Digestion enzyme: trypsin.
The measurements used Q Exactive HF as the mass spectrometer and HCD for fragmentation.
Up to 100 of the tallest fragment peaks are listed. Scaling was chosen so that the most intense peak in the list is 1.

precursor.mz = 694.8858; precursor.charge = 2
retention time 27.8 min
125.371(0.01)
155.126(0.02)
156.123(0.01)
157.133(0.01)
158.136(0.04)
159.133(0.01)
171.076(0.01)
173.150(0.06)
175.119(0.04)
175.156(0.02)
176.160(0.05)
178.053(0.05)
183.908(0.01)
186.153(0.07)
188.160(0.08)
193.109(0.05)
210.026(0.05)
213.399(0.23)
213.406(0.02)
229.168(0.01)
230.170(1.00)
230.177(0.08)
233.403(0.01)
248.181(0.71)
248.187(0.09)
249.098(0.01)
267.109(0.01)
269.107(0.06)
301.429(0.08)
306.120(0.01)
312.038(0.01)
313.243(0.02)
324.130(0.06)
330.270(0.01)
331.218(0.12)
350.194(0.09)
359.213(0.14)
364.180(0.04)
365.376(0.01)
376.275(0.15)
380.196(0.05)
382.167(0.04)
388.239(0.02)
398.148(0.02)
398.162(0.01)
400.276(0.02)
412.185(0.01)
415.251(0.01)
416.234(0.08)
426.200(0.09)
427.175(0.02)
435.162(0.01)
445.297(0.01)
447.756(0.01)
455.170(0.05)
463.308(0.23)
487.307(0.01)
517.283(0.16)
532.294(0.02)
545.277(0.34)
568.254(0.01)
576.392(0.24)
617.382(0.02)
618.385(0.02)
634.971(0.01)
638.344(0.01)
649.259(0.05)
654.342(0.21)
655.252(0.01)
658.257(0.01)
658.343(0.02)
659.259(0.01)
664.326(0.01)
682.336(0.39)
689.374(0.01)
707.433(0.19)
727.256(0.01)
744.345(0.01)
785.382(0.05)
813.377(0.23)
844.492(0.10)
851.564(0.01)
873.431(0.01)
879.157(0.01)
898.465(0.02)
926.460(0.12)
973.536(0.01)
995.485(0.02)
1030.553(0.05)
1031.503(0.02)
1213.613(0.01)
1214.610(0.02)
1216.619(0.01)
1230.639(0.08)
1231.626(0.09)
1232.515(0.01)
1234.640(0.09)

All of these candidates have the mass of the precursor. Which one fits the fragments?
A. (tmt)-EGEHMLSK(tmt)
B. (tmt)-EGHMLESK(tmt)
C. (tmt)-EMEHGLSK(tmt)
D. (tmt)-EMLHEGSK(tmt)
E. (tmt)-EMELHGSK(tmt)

A, peptide (tmt)-EGEHMLSK(tmt).

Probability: 99%
Peak annotations: intact tag = 230.17; int(GEH-H2O) = 306.12; int(GEH) = 324.13; a1 = 331.22; b1 = 359.21; y1 = 376.28; a2 = 388.24; int(EHM) = 398.15; b2 = 416.23; y2-H2O = 445.30; int(GEHM) = 455.17; y2 = 463.31; a3 = 517.28; b3 = 545.28; y3 = 576.39; a4 = 654.34; b4-H2O = 664.33; b4 = 682.34; y4 = 707.43; a5 = 785.38; b5 = 813.38; y5 = 844.49; a6 = 898.47; b6 = 926.46; y6 = 973.54; b7-H2O = 995.49; y7 = 1030.55